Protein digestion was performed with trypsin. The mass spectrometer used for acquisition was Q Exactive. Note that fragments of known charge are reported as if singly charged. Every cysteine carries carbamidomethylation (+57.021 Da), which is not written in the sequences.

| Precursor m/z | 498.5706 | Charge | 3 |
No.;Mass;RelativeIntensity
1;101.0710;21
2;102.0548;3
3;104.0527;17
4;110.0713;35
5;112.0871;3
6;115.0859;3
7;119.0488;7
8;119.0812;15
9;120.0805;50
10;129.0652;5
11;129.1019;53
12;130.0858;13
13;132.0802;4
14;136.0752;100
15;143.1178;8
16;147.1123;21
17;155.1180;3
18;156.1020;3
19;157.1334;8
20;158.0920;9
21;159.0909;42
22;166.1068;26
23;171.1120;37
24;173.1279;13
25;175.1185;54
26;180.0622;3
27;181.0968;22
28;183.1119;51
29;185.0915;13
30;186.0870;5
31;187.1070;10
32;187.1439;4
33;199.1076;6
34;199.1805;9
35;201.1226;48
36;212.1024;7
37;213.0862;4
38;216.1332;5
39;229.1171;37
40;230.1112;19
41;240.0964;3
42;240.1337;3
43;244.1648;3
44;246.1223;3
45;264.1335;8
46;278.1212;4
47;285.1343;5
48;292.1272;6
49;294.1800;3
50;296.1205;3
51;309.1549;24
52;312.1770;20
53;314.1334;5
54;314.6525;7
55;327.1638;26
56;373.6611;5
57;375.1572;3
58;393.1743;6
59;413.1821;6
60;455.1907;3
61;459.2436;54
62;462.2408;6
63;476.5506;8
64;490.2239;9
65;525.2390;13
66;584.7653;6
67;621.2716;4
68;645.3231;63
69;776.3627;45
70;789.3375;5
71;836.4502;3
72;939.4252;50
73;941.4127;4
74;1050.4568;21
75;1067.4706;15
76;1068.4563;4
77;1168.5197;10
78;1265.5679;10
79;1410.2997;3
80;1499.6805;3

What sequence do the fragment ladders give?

Precursor (3+) at m/z 498.5706: neutral mass 1492.690 Da.

y ladder as read from the C-terminus, with water plus a proton (19.018) as the base:
y1 175.1185: +156.1007 = R
y2 312.1770: +137.0585 = H
y3 459.2436: +147.0666 = F
y4 645.3231: +186.0795 = W
y5 776.3627: +131.0396 = M
y6 939.4252: +163.0625 = Y
y7 1067.4706: +128.0454 = Q
y8 1168.5197: +101.0491 = T
y9 1265.5679: +97.0482 = P
From the final y ion to the whole peptide (MH+): 228.13 = a mass that would fit D + L/I, or E + V

These steps get as far as (228.13 Da)PTQYMWFHR, leaving the gaps open.

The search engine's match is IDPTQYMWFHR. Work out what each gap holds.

228.13: ID, 228.111 by calculation
Whole peptide: calculated 1492.692 Da, measured 1492.690.

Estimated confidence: high
Ions assigned: imm. Q at 101.07 | imm. M at 104.05 | imm. H at 110.07 | imm. R-NH3 at 112.09 | imm. F at 120.08 | imm. Y at 136.08 | y1-NH3 at 158.09 | imm. W at 159.09 | int(PT-CO) at 171.11 | y1 at 175.12 | int(PT-H2O) at 181.10 | int(DP-CO) at 185.09 | int(PT) at 199.11 | a2 at 201.12 | int(TQ-H2O) at 212.10 | int(DP) at 213.09 | b2 at 229.12 | int(TQ) at 230.11 | int(QY-CO) at 264.13 | int(FH) at 285.13 | int(QY) at 292.13 | int(DPT-H2O) at 296.12 | int(PTQ-H2O) at 309.15 | y2 at 312.18 | int(DPT) at 314.13 | y4-NH3++ at 314.65 | int(PTQ) at 327.16 | int(TQY) at 393.17 | y3 at 459.24 | int(PTQY) at 490.22 | y8++ at 584.77 | int(PTQYM) at 621.27 | y4 at 645.32 | y5 at 776.36 | y6 at 939.43 | y7-NH3 at 1050.46 | y7 at 1067.47 | y8 at 1168.52 | y9 at 1265.57